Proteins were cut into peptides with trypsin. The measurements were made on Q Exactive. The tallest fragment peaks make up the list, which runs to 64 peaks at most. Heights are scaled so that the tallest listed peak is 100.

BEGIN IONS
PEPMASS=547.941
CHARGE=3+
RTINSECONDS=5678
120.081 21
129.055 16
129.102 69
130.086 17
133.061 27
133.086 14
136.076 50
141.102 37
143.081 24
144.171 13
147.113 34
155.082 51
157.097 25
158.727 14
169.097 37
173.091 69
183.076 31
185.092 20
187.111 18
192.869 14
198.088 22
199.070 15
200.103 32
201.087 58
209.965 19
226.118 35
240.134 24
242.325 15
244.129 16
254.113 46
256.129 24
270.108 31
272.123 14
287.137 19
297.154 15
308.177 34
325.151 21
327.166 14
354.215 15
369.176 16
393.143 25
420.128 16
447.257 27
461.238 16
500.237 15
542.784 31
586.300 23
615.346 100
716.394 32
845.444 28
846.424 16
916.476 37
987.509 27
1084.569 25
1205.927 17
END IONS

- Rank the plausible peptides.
  EAAAQSPAAETPAGKDK
P(correct): 0.99

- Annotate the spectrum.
  y1-H2O (129.10), y1-NH3 (130.09), int. PA-CO (141.10), int. AA (143.08), y1 (147.11), int. SP-CO (157.10), int. PA (169.10), a2 (173.09), b2-H2O (183.08), int. SP (185.09), y3-NH3^2 (187.11), int. AQ (200.10), b2 (201.09), int. PAG (226.12), int. PAA (240.13), a3 (244.13), b3-H2O (254.11), int. SPA (256.13), b3 (272.12), int. AQS (287.14), y6^2 (308.18), b4-H2O (325.15), int. SPAA (327.17), int. PAGK (354.22), int. PAAE (369.18), y4 (447.26), y11^2 (542.78), y12^2 (586.30), y6 (615.35), y7 (716.39), y8 (845.44), y9 (916.48), y10 (987.51), y11 (1084.57)

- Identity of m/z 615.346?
  m/z 615.346 = y6; the last 6 residues (PAGKDK), charge 1+.

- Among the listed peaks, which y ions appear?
  y1, y4, y6, y7, y8, y9, y10, y11 and y12.